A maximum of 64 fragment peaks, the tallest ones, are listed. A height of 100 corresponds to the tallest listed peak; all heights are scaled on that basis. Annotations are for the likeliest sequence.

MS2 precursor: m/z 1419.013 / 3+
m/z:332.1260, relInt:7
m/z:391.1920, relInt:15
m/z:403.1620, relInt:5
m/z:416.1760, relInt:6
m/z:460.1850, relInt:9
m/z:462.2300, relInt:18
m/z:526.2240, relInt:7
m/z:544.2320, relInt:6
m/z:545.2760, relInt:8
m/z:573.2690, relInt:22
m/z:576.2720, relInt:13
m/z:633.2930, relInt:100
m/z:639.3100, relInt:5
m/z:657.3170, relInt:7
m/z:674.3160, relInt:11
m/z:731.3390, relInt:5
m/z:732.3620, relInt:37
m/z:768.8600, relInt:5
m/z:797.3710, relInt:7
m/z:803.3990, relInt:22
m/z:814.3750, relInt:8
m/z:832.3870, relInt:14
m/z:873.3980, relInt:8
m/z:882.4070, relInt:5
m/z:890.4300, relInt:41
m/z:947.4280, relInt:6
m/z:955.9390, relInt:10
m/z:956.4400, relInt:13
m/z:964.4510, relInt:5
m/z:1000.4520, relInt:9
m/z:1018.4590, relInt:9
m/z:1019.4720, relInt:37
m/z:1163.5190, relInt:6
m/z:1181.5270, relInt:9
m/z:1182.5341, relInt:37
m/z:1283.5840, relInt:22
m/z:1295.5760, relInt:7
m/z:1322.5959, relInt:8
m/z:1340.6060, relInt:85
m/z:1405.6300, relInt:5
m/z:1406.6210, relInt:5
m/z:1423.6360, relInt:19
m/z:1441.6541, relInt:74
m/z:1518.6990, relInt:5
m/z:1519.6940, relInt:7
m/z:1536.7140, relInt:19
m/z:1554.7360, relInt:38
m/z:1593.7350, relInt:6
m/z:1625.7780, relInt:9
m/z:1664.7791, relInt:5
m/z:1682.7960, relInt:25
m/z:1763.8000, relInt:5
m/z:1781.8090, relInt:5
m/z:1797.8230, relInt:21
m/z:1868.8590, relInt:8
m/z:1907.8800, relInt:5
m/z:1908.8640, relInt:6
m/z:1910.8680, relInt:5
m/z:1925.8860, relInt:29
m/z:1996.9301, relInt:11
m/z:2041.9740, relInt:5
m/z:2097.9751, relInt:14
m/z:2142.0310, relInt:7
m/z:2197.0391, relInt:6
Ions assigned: 1554.7360: y14, 956.4400: y17²⁺ +QQT, 1625.7780: y31²⁺, 1763.8000: b17, 882.4070: b17²⁺, 1925.8860: b37²⁺, 1163.5190: y10-NH3, 1536.7140: y14-H2O, 768.8600: y14-H2O²⁺, 947.4280: y17-H2O²⁺, 1181.5270: y22-NH3²⁺, 873.3980: b17-H2O²⁺
Hits:
1. FITDAERDGSGSVLGFQ(-17.03)LTPPGDQQTVSTSTGEITHHEEK	25%
2. something unlisted	75%
Precursor neutral mass: 4254.017 Da

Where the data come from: The sample was taken from Arabidopsis thaliana. Cleaved with trypsin. Measured on Q Exactive.